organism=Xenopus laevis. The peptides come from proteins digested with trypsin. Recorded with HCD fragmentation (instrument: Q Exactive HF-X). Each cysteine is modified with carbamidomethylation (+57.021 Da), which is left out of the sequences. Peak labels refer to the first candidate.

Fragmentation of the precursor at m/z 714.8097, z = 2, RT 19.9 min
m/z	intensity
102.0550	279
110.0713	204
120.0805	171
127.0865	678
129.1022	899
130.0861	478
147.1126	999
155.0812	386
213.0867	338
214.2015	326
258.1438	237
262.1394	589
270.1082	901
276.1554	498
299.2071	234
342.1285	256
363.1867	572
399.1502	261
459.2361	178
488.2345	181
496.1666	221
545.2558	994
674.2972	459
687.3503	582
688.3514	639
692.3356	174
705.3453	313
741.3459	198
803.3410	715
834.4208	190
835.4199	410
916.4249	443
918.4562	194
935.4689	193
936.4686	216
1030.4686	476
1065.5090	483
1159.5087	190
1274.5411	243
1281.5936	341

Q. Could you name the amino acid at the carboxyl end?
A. Lysine, symbol K.

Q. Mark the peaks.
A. [(102.0550, "E immonium"), (127.0865, "a2"), (129.1022, "y1-H2O"), (130.0861, "y1-NH3"), (147.1126, "y1"), (155.0812, "b2"), (213.0867, "internal-PD"), (258.1438, "y2-H2O"), (270.1082, "b3"), (276.1554, "y2"), (342.1285, "internal-PDE"), (399.1502, "b4"), (488.2345, "y4"), (496.1666, "b5-NH3"), (545.2558, "y5"), (674.2972, "y6"), (803.3410, "y7"), (916.4249, "y8"), (1030.4686, "y9"), (1159.5087, "y10"), (1274.5411, "y11")]

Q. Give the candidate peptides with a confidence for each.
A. GPDENLEEGPDEK, 99%

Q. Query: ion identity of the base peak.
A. m/z 147.1126 corresponds to y1, i.e. the last residue (K), charge 1+.